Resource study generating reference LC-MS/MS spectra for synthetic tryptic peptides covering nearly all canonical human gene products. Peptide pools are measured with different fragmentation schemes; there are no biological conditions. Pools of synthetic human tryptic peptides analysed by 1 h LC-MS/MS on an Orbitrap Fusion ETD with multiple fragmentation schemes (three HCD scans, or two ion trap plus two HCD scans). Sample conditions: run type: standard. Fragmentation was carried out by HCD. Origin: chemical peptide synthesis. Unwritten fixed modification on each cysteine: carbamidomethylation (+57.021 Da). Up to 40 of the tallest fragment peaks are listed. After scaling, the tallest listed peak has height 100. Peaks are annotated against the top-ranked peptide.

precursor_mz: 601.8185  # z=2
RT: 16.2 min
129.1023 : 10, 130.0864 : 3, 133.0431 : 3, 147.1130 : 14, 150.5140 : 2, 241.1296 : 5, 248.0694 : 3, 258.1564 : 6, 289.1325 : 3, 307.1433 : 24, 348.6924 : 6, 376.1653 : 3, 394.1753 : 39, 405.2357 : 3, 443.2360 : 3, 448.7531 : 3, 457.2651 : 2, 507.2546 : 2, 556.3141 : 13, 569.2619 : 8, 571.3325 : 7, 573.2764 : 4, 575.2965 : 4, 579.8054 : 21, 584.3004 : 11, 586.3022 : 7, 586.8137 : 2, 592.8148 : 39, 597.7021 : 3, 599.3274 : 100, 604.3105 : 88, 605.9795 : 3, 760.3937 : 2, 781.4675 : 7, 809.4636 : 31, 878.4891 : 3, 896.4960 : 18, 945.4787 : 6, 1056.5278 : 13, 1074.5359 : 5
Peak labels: 147.1130 y1+ +K, 307.1433 y2+ +C, 394.1753 y3+ +S, 507.2546 y4+ +I, 604.3105 y5+ +P, 945.4787 y9+, 258.1564 b2+ +TR, 443.2360 b4+ +GQ, 599.3274 b6+ +GV, 348.6924 b7++ +P, 809.4636 b8+ +I, 405.2357 b8++, 896.4960 b9+ +S, 448.7531 b9++, 1056.5278 b10+ +C, 129.1023 y1-H2O+, 130.0864 y1-NH3+, 289.1325 y2-H2O+, 376.1653 y3-H2O+, 586.3022 y5-H2O+, 241.1296 b2-NH3+, 878.4891 b9-H2O+, 571.3325 a6+, 781.4675 a8+, 592.8148 prec-H2O++, 248.0694 internal SC, 133.0431 immonium C(cam)
Peptide: TRGQGVPISCK
Chance of being right: 99%
Also possible: none
Modified residues: only the fixed ones
Theoretical neutral mass: 1201.6237 Da
Precursor error: -1.1 ppm
Intensity explained: 85%
Order taken from the database: T1-R2, G3-Q4, G5-V6